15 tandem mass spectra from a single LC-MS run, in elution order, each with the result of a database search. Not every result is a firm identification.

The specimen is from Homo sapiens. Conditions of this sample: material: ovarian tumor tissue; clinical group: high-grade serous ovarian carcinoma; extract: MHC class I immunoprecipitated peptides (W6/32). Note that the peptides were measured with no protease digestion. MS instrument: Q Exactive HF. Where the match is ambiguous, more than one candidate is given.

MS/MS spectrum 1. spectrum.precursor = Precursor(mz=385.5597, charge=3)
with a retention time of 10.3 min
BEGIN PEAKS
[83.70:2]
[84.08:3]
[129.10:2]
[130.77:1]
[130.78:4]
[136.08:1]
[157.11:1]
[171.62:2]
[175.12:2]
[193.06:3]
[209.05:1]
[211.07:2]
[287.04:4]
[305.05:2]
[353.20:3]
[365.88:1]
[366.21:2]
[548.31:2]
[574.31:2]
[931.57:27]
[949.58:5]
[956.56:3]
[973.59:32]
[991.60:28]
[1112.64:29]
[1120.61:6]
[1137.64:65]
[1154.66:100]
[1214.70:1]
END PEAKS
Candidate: RRGPPPRRY
Confidence: 90%
Runners-up: none close
Calculated monoisotopic mass: 1153.6581 Da
Precursor mass error: -0.7 ppm
Explained intensity: 42%
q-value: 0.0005
Protein match: Serine/arginine-rich splicing factor 2 (SRSF2, Q01130)
Annotated peaks: 157.11 -> b_2++, 973.59 -> b_8, 574.31 -> y_4-NH3, 353.20 -> b_3-NH3, 956.56 -> b_8-NH3, 1154.66 -> prec, 136.08 -> imm Y

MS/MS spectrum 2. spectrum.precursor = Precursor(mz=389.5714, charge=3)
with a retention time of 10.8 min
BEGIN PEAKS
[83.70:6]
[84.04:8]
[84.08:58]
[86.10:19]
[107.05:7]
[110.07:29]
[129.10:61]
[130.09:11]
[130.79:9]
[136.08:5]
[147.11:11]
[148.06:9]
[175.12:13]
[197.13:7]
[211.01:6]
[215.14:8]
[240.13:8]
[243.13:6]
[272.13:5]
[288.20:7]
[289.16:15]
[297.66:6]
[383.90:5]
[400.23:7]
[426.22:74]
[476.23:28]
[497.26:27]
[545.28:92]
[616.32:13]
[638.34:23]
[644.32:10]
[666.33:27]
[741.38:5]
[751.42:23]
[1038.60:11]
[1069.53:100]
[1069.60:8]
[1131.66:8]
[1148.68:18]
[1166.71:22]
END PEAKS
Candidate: KRDEHLLKK
Confidence: 90%
Runners-up: none close
Calculated monoisotopic mass: 1165.6931 Da
Precursor mass error: -0.7 ppm
Explained intensity: 36%
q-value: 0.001
Protein match: Importin subunit alpha-4 (KPNA3, O00505)
Annotated peaks: 147.11 -> y_1, 1038.60 -> y_8, 400.23 -> b_3, 666.33 -> b_5, 129.10 -> y_1-H2O, 130.09 -> y_1-NH3, 638.34 -> a_5, 383.90 -> prec-NH3+++, 1166.71 -> prec, 84.04 -> imm E-H2O, 84.08 -> imm K-NH3, 86.10 -> imm L/I, 110.07 -> imm H

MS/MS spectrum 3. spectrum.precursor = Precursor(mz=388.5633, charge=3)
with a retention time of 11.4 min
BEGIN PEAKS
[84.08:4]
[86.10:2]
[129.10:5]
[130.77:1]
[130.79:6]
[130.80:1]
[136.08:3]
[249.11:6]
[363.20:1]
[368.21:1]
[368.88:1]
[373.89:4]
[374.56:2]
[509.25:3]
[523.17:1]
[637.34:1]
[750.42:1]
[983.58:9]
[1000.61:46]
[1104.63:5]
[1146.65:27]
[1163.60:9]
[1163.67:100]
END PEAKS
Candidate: RRTLKNRGY
Confidence: 90%
Runners-up: none close
Calculated monoisotopic mass: 1162.6683 Da
Precursor mass error: -0.2 ppm
Explained intensity: 48%
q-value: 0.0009
Annotated peaks: 509.25 -> y_4, 637.34 -> y_5, 750.42 -> y_6, 1163.67 -> prec, 84.08 -> imm K-NH3, 86.10 -> imm L/I, 136.08 -> imm Y

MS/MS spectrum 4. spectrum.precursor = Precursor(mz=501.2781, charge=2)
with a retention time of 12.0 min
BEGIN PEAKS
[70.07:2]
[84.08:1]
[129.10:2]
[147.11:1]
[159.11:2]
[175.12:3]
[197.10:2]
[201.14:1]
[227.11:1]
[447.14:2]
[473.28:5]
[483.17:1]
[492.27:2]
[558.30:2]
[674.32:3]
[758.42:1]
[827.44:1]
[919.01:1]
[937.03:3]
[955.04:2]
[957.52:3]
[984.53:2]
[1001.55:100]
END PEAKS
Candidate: SRTVGPTQR
Confidence: 90%
Runners-up: none close
Calculated monoisotopic mass: 1000.5414 Da
Precursor mass error: +0.3 ppm
Explained intensity: 78%
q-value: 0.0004
Protein match: Protein YIPF3 (YIPF3, Q9GZM5)
Annotated peaks: 175.12 -> y_1, 558.30 -> y_5, 758.42 -> y_7, 827.44 -> b_8, 227.11 -> b_2-NH3, 492.27 -> prec-H2O++, 1001.55 -> prec, 70.07 -> imm P

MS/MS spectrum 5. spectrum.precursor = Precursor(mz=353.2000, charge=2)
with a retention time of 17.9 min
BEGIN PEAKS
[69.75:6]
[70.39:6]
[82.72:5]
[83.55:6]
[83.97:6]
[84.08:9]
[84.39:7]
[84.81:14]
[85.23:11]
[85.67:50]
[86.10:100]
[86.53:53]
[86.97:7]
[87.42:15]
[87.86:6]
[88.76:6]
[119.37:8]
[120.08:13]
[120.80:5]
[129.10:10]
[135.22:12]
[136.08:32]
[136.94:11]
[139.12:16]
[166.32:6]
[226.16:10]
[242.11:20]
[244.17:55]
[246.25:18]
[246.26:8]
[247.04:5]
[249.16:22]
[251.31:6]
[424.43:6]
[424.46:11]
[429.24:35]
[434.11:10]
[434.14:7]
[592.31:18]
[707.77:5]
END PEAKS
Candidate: none found

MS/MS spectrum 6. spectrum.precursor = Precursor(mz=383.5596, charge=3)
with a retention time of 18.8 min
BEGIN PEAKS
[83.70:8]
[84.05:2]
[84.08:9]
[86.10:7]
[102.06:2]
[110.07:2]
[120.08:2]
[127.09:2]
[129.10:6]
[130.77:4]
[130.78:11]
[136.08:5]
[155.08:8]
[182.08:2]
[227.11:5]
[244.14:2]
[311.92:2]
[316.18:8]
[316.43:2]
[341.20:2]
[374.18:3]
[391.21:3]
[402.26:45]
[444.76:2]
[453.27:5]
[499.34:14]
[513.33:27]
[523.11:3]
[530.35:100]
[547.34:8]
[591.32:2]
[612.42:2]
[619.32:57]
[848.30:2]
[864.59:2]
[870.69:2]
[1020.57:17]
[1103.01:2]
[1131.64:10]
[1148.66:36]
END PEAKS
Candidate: SRFLDARRK
Confidence: 85%
Runners-up: none close
Calculated monoisotopic mass: 1147.6574 Da
Precursor mass error: -0.4 ppm
Explained intensity: 62%
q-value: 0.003
Annotated peaks: 530.35 -> y_4, 453.27 -> y_7++, 244.14 -> b_2, 391.21 -> b_3, 619.32 -> b_5, 129.10 -> y_1-H2O, 513.33 -> y_4-NH3, 444.76 -> y_7-NH3++, 227.11 -> b_2-NH3, 374.18 -> b_3-NH3, 591.32 -> a_5, 1148.66 -> prec, 84.08 -> imm K-NH3, 86.10 -> imm L/I, 120.08 -> imm F

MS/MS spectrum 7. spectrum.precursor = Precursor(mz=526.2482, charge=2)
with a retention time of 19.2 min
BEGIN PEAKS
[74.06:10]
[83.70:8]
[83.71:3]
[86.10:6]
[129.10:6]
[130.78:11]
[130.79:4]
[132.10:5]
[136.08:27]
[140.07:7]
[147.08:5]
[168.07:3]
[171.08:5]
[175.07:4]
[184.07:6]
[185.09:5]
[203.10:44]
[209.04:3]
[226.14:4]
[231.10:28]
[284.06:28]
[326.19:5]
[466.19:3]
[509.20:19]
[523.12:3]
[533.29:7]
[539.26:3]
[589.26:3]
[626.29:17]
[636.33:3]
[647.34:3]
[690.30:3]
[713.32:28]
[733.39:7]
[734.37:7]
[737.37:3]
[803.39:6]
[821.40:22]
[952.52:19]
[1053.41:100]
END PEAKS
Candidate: TESSNGKDTL
Confidence: 99%
Runners-up: none close
Calculated monoisotopic mass: 1050.4829 Da
Precursor mass error: -1.0 ppm
Explained intensity: 28%
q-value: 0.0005
Protein match: Set1/Ash2 histone methyltransferase complex subunit ASH2 (ASH2L, Q9UBL3)
Annotated peaks: 132.10 -> y_1, 533.29 -> y_5, 647.34 -> y_6, 734.37 -> y_7, 821.40 -> y_8, 231.10 -> b_2, 803.39 -> y_8-H2O, 74.06 -> a_1, 203.10 -> a_2, 86.10 -> imm L/I

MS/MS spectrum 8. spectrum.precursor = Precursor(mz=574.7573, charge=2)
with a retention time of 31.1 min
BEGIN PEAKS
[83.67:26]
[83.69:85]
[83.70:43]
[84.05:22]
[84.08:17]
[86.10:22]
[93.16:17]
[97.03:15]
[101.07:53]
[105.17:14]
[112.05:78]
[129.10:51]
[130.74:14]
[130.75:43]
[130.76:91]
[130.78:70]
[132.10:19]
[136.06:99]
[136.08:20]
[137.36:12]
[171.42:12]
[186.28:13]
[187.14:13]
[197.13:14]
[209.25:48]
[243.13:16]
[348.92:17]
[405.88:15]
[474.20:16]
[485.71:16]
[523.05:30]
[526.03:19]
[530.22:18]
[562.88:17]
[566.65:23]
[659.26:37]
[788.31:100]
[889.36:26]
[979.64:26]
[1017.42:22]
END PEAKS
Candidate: REEDEETQL
Confidence: 99%
Runners-up: none close
Calculated monoisotopic mass: 1147.4993 Da
Precursor mass error: +0.6 ppm
Explained intensity: 26%
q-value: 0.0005
Protein match: Protein FRG1 (FRG1, Q14331)
Annotated peaks: 132.10 -> y_1, 530.22 -> b_4, 659.26 -> b_5, 788.31 -> b_6, 889.36 -> b_7, 1017.42 -> b_8, 243.13 -> y_2-NH3, 84.05 -> imm E-H2O, 86.10 -> imm L/I, 101.07 -> imm Q

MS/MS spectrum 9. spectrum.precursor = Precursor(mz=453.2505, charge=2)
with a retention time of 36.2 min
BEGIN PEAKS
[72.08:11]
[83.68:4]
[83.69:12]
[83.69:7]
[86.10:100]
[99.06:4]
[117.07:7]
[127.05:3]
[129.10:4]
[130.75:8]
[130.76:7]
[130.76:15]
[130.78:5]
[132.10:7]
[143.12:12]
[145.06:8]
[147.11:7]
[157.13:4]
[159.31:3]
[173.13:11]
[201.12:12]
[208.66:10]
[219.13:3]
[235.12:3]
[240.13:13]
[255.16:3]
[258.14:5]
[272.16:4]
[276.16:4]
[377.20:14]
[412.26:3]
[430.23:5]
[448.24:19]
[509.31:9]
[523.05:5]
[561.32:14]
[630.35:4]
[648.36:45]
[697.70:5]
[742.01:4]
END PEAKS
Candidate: GSLSIATEK
Confidence: 99%
Runners-up: none close
Calculated monoisotopic mass: 904.4866 Da
Precursor mass error: -0.1 ppm
Explained intensity: 66%
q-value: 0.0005
Protein match: Membrane-spanning 4-domains subfamily A member 6A (MS4A6A, Q9H2W1)
Annotated peaks: 147.11 -> y_1, 276.16 -> y_2, 377.20 -> y_3, 448.24 -> y_4, 561.32 -> y_5, 648.36 -> y_6, 145.06 -> b_2, 258.14 -> b_3, 630.35 -> b_7, 129.10 -> y_1-H2O, 430.23 -> y_4-H2O, 272.16 -> y_5-H2O++, 127.05 -> b_2-H2O, 240.13 -> b_3-H2O, 117.07 -> a_2, 173.13 -> int. SL-CO, 201.12 -> int. SL, 86.10 -> imm L/I

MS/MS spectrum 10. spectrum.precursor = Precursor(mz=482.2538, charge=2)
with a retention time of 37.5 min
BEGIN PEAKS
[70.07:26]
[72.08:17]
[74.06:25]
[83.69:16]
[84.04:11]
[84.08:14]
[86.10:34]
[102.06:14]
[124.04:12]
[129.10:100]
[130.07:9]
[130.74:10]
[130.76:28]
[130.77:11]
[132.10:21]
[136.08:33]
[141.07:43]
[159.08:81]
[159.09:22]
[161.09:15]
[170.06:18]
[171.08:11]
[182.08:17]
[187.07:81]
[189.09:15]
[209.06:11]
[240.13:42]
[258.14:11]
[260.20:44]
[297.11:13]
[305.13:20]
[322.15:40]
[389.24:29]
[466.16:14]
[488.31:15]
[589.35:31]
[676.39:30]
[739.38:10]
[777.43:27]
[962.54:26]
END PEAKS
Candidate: GETSTDLKL
Confidence: 45%
Runners-up: GETSTVEKL 45%
Annotated peaks under the best match: 132.10 -> y_1, 260.20 -> y_2, 488.31 -> y_4, 589.35 -> y_5, 676.39 -> y_6, 777.43 -> y_7, 187.07 -> b_2, 159.08 -> a_2, 74.06 -> imm T, 84.04 -> imm E-H2O, 84.08 -> imm K-NH3, 86.10 -> imm L/I, 102.06 -> imm E

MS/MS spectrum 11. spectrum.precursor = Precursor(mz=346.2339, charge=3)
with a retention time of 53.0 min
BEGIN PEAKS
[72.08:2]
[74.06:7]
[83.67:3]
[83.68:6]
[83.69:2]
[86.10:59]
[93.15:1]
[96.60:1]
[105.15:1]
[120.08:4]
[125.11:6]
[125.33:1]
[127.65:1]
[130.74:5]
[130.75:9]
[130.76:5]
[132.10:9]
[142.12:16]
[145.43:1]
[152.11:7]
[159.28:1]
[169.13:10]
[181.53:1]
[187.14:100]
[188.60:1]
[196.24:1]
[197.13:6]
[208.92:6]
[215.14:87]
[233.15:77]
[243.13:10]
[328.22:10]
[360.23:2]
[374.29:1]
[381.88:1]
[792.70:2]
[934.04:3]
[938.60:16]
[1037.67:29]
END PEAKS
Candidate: none found

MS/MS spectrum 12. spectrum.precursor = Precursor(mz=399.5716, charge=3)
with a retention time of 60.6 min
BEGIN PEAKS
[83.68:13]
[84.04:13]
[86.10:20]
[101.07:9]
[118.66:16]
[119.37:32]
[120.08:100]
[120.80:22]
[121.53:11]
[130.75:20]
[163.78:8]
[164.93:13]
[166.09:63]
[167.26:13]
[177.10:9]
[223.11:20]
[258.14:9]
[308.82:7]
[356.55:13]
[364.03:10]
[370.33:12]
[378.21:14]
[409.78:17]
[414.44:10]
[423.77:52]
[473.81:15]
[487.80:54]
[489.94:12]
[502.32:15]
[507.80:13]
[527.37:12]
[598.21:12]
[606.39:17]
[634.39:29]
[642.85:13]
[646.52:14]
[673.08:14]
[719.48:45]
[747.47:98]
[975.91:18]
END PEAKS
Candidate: RRHALIVQGF
Confidence: 99%
Runners-up: none close
Calculated monoisotopic mass: 1195.6938 Da
Precursor mass error: -0.7 ppm
Explained intensity: 59%
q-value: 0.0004
Protein match: General transcription factor 3C polypeptide 3 (GTF3C3, Q9Y5Q9)
Annotated peaks: 166.09 -> y_1, 223.11 -> y_2, 634.39 -> b_5, 747.47 -> b_6, 423.77 -> b_7++, 487.80 -> b_8++, 507.80 -> b_9-NH3++, 606.39 -> a_5, 719.48 -> a_6, 84.04 -> imm Q-NH3, 86.10 -> imm L/I, 101.07 -> imm Q, 120.08 -> imm F

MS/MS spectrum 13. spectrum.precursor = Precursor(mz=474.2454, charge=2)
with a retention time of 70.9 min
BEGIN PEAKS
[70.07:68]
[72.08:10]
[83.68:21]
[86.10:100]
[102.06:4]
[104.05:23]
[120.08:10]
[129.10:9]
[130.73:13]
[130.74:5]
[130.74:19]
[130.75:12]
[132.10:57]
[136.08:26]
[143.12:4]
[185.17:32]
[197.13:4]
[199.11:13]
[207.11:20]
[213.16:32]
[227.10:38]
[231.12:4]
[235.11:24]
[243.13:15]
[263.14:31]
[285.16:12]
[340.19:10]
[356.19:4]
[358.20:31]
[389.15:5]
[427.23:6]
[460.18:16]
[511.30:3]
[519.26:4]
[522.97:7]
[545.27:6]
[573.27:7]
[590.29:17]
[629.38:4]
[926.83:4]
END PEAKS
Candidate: YAIGNAPEL
Confidence: 75%
Runners-up: none close
Annotated peaks: 132.10 -> y_1, 358.20 -> y_3, 235.11 -> b_2, 519.26 -> b_5, 590.29 -> b_6, 243.13 -> y_2-H2O, 340.19 -> y_3-H2O, 573.27 -> b_6-NH3, 207.11 -> a_2, 199.11 -> int. PE-CO, 227.10 -> int. PE, 285.16 -> int. IGN, 356.19 -> int. AIGN, 70.07 -> imm P, 86.10 -> imm L/I, 102.06 -> imm E, 136.08 -> imm Y

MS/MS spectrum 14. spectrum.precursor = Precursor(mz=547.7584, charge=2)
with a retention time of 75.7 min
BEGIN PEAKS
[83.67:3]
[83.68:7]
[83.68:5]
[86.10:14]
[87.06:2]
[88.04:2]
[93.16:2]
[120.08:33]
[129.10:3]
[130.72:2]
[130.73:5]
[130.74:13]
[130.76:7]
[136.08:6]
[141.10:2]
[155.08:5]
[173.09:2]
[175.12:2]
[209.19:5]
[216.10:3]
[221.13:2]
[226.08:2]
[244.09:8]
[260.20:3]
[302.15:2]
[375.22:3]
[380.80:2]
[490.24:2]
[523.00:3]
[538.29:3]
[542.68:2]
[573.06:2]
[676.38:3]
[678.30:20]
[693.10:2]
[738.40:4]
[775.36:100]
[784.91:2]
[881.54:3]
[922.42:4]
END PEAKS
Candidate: ATFPGMWER
Confidence: 99%
Runners-up: none close
Calculated monoisotopic mass: 1093.5015 Da
Precursor mass error: +0.7 ppm
Explained intensity: 59%
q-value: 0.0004
Protein match: Kynurenine--oxoglutarate transaminase 3 (KYAT3, Q6YP21)
Annotated peaks: 175.12 -> y_1, 490.24 -> y_3, 678.30 -> y_5, 775.36 -> y_6, 922.42 -> y_7, 173.09 -> b_2, 155.08 -> b_2-H2O, 302.15 -> b_3-H2O, 120.08 -> imm F

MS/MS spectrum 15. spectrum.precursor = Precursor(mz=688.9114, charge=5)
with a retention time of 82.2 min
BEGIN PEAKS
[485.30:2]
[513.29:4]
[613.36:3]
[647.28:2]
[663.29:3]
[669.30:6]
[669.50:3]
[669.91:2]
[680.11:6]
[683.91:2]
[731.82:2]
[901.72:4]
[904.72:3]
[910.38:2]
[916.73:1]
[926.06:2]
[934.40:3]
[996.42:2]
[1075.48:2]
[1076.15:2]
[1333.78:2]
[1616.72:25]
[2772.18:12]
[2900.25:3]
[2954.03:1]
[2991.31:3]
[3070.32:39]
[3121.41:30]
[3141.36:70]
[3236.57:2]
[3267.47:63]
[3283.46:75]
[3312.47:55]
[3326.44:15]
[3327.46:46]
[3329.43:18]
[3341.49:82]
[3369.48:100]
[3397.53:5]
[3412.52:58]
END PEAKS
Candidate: none found